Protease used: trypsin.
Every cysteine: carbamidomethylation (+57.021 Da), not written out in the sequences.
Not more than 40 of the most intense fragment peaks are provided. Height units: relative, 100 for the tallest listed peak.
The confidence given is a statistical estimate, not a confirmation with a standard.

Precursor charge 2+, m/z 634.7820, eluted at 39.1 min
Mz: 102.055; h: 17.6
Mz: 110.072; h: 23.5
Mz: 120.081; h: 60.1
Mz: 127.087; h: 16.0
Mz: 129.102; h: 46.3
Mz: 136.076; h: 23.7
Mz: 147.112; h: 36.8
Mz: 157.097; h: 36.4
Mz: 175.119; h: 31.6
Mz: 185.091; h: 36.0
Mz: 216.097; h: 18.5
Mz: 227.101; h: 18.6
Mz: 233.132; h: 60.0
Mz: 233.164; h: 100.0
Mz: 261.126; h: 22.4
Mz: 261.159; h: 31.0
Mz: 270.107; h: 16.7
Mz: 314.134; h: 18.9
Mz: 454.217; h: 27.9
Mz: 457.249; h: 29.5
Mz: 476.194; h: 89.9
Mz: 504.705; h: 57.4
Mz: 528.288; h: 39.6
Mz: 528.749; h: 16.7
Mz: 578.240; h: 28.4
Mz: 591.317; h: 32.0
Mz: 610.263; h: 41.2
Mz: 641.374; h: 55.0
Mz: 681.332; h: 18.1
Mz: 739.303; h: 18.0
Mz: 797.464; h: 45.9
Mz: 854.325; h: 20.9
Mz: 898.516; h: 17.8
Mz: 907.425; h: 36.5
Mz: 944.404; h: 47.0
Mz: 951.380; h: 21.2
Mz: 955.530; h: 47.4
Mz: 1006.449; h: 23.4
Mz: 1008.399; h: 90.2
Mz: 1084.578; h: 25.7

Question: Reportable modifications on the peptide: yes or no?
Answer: Reportable modification: yes; oxidation on M8.

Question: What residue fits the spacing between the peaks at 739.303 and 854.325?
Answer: The gap comes to 115.022. The residue that fits is aspartate (D), residue mass 115.027.

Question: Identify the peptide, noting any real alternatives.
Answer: IFGPDESM[Oxidation]SNR (high, 99%)

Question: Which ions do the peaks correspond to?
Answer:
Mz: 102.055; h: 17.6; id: Imm-E
Mz: 110.072; h: 23.5; id: none
Mz: 120.081; h: 60.1; id: Imm-F
Mz: 127.087; h: 16.0; id: none
Mz: 129.102; h: 46.3; id: none
Mz: 136.076; h: 23.7; id: none
Mz: 147.112; h: 36.8; id: none
Mz: 157.097; h: 36.4; id: none
Mz: 175.119; h: 31.6; id: y1
Mz: 185.091; h: 36.0; id: none
Mz: 216.097; h: 18.5; id: none
Mz: 227.101; h: 18.6; id: none
Mz: 233.132; h: 60.0; id: none
Mz: 233.164; h: 100.0; id: a2
Mz: 261.126; h: 22.4; id: none
Mz: 261.159; h: 31.0; id: b2
Mz: 270.107; h: 16.7; id: internal GPD
Mz: 314.134; h: 18.9; id: none
Mz: 454.217; h: 27.9; id: none
Mz: 457.249; h: 29.5; id: none
Mz: 476.194; h: 89.9; id: y8^2
Mz: 504.705; h: 57.4; id: y9^2
Mz: 528.288; h: 39.6; id: none
Mz: 528.749; h: 16.7; id: none
Mz: 578.240; h: 28.4; id: y10^2
Mz: 591.317; h: 32.0; id: none
Mz: 610.263; h: 41.2; id: y5
Mz: 641.374; h: 55.0; id: none
Mz: 681.332; h: 18.1; id: none
Mz: 739.303; h: 18.0; id: y6
Mz: 797.464; h: 45.9; id: none
Mz: 854.325; h: 20.9; id: y7
Mz: 898.516; h: 17.8; id: none
Mz: 907.425; h: 36.5; id: none
Mz: 944.404; h: 47.0; id: y9-CH4SO
Mz: 951.380; h: 21.2; id: y8
Mz: 955.530; h: 47.4; id: none
Mz: 1006.449; h: 23.4; id: none
Mz: 1008.399; h: 90.2; id: y9
Mz: 1084.578; h: 25.7; id: none

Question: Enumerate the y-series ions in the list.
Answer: y1, y5, y6, y7, y8, y9 and y10.

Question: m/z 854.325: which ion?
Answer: The signal at m/z 854.325 is annotated y7: the last 7 residues (DESMSNR), charge 1+.